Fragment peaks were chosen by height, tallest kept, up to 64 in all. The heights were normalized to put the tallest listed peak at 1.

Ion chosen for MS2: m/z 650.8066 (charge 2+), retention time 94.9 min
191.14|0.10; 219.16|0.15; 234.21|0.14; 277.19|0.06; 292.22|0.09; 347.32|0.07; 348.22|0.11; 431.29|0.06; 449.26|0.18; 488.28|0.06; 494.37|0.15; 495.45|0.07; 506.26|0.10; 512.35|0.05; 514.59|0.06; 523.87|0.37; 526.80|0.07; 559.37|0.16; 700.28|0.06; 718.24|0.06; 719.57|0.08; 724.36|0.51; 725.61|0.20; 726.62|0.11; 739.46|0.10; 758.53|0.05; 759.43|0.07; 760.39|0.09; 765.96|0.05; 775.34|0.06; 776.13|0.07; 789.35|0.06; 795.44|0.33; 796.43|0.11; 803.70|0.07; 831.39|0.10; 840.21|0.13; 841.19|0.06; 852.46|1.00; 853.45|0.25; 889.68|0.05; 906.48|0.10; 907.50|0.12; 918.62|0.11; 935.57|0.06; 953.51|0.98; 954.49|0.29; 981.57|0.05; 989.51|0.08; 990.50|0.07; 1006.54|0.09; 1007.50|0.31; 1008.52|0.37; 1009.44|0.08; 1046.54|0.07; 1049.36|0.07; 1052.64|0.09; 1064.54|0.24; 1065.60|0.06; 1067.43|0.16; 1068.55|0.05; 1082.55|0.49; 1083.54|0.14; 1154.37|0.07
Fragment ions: 234.21 (y2) | 347.32 (y3) | 494.37 (y4) | 724.36 (y6) | 795.44 (y7) | 852.46 (y8) | 953.51 (y9) | 1082.55 (y10) | 219.16 (b2) | 348.22 (b3) | 449.26 (b4) | 506.26 (b5) | 1067.43 (b10) | 935.57 (y9-18) | 1064.54 (y10-18) | 431.29 (b4-18) | 488.28 (b5-18) | 559.37 (b6-18) | 789.35 (b8-18) | 191.14 (a2) | 796.43 (y7 13C) | 853.45 (y8 13C) | 1068.55 (b10 13C) | 1083.54 (y10 13C)
Candidates:
* AFETGADDFISK 0.99
Modifications: none; Molecular formula: C58H85N13O21; Matched intensity: 57%; Bonds covered: 8 of 11; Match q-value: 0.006

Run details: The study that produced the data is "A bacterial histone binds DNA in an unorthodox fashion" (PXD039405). Sample details: organism: Bdellovibrio bacteriovorus; material: cells; extract: sucrose gradient top fraction (soluble cytosolic proteins); method: LTQ Orbitrap Velos, CID, 120 min stepped gradient. For digestion, trypsin was used. Fragment ions were generated by CID. Low-resolution MS/MS; allow 0.5 m/z on fragment masses.